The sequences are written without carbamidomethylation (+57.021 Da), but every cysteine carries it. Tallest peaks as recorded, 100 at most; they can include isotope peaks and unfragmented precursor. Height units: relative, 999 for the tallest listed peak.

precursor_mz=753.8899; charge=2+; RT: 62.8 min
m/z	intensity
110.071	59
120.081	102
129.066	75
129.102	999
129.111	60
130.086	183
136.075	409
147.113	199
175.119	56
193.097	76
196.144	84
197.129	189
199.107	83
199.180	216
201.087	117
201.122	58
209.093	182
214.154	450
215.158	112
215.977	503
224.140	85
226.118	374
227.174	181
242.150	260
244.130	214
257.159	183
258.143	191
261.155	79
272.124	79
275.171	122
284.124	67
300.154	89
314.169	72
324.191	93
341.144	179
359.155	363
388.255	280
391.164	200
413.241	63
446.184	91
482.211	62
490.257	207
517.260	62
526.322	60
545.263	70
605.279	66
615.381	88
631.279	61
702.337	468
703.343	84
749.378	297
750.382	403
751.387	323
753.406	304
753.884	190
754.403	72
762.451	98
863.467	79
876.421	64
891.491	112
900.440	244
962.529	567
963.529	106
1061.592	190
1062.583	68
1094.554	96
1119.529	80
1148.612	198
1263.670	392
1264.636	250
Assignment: DKDSVAEFNILQK, 0.99
Molecular formula: C66H107N17O23
Precursor mass error: -4.9 ppm
Share of listed intensity explained: 41%
Backbone bonds with an ion: 10 of 12
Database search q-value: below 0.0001
Taxon: Streptococcus mutans
Identified fragments:
m/z 129.102: y1-18
m/z 962.529: y8
m/z 1263.670: y11
m/z 226.118: b2-18
m/z 359.155: b3
m/z 388.255: y3
m/z 244.130: b2
m/z 147.113: y1
m/z 258.143: y2-17
m/z 1061.592: y9
m/z 257.159: y2-18
m/z 130.086: y1-17
m/z 341.144: b3-18
m/z 275.171: y2
m/z 891.491: y7
m/z 963.529: y8 13C
m/z 120.081: imm(F)
m/z 762.451: y6
m/z 446.184: b4
m/z 300.154: VAE internal
m/z 615.381: y5
m/z 1119.529: b10

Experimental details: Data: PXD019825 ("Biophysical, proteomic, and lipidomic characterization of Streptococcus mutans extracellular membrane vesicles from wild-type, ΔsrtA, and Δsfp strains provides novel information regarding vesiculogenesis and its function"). The sample was taken from Streptococcus mutans serotype C. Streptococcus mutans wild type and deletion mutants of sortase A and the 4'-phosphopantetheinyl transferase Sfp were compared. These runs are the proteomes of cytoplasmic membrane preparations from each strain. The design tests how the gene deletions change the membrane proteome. Conditions of this sample: material: cytoplasmic membrane; medium: Terleckyj defined medium; genotype: srtA deletion. The peptides result from digestion with trypsin. MS/MS acquired on Q Exactive HF.